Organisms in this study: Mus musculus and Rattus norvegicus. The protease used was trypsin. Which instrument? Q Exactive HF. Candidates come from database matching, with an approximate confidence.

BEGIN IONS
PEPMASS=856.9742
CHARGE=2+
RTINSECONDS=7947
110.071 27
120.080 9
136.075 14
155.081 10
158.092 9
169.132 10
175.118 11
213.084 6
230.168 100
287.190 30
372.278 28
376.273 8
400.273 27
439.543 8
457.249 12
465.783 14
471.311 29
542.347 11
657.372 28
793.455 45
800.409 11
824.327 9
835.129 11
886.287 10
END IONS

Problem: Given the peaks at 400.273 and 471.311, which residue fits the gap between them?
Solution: Delta = 71.038; match: alanine (A) (residue mass 71.037).

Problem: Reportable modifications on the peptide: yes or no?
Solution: Yes, as follows: a TMT 6/10/11-plex tag on the N-terminus.

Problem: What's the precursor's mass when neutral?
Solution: Neutral mass: 1711.934 Da; formula: (m/z − 1.00728) × 2.

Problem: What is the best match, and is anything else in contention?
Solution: (tmt)-GIAADSTNALLPANR
Confidence: very strong, 99%
Other contenders: none

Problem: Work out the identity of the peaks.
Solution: 158.092 (y1-NH3) | 175.118 (y1) | 230.168 (tag ion) | 287.190 (b1) | 372.278 (a2) | 400.273 (b2) | 457.249 (y4) | 471.311 (b3) | 542.347 (b4) | 657.372 (b5)

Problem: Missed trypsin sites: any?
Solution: Zero.

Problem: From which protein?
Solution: RNA polymerase II-associated protein 3 (Rpap3, Q68FQ7, Rattus norvegicus), residues 308 to 322.